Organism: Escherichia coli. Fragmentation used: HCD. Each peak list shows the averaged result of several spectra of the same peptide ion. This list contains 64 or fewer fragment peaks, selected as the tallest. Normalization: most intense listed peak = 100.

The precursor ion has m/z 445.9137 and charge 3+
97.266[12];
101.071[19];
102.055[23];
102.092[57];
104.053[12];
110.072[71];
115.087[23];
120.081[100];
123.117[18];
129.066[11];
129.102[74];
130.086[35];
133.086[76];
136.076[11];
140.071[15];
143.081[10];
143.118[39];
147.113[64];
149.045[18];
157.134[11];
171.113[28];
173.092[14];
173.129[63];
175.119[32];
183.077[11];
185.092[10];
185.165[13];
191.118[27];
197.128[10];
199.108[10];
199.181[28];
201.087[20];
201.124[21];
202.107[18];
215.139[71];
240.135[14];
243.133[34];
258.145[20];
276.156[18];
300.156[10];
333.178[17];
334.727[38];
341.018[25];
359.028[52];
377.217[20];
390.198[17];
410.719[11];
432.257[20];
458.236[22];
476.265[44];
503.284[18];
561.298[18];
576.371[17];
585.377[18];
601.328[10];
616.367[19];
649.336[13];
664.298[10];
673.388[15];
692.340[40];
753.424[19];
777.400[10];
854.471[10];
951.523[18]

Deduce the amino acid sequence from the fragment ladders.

The precursor ion (m/z 445.9137, charge 3+) has a neutral mass of 1334.719 Da.

y ladder as read from the C-terminus, with water plus a proton (19.018) as the base:
y1 147.113: +128.095 = K
y2 276.156: +129.043 = E
y3 390.198: +114.042 = N
y4 503.284: +113.086 = L/I
y5 616.367: +113.083 = L/I
y6 753.424: +137.057 = H
y7 854.471: +101.047 = T
y8 951.523: +97.052 = P
Last y ion to MH+: 384.20 = a stretch that the mass alone does not identify

The steps fix (384.20 Da)PTHLLNEK, where a mass stands for residues that they leave open. L stands for leucine or isoleucine, which have the same mass.

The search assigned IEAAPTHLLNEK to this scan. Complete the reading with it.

IEAA weighs 384.201, for the gap of 384.20.
The peptide's calculated mass is 1334.719 Da.

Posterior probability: 99%
Explained peaks: y1-H2O+ 129.102; imm H 110.072; a2+ 215.139; y1+ 147.113; y8++ 476.265; y1-NH3+ 130.086; b2+ 243.133; imm E 102.055; y6++ 377.217; y2-H2O+ 258.145; y5+ 616.367; y6+ 753.424; y2+ 276.156; y8+ 951.523; y4+ 503.284; y3+ 390.198; AAP internal 240.135; y7+ 854.471